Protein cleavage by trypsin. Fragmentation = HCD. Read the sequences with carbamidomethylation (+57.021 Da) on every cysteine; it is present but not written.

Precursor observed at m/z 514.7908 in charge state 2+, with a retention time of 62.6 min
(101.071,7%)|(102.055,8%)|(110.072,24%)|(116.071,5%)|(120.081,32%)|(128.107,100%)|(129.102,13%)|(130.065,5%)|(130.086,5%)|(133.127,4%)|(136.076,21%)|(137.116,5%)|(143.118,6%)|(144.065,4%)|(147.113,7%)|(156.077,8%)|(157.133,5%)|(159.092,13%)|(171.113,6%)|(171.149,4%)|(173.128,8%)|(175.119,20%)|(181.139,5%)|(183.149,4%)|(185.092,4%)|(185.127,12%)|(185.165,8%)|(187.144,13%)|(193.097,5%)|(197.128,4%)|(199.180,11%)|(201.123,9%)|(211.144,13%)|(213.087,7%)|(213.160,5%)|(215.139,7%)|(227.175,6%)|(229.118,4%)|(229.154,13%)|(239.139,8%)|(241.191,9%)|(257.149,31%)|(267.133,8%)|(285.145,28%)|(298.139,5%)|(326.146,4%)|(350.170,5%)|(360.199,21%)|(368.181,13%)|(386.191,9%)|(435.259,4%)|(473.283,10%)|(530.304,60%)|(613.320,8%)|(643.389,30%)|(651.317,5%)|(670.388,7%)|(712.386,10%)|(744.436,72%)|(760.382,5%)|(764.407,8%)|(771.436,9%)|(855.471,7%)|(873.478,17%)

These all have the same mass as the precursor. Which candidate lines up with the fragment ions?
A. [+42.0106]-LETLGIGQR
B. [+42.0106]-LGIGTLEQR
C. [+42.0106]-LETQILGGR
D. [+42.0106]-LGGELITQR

A, peptide [+42.0106]-LETLGIGQR. A count of matched b and y ions gives 9 for A, 2 for B, 6 for C and 2 for D.

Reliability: very high
Labelled peaks: 101.071 immonium Q, 102.055 immonium E, 128.107 a1, 143.118 int. LG-CO, 171.113 int. LG, 175.119 y1, 187.144 int. TL-CO, 197.128 int. TL-H2O, 215.139 int. TL, 257.149 a2, 267.133 b2-H2O, 285.145 b2, 360.199 y3, 368.181 b3-H2O, 386.191 b3, 473.283 y4, 530.304 y5, 643.389 y6, 744.436 y7, 855.471 y8-H2O, 873.478 y8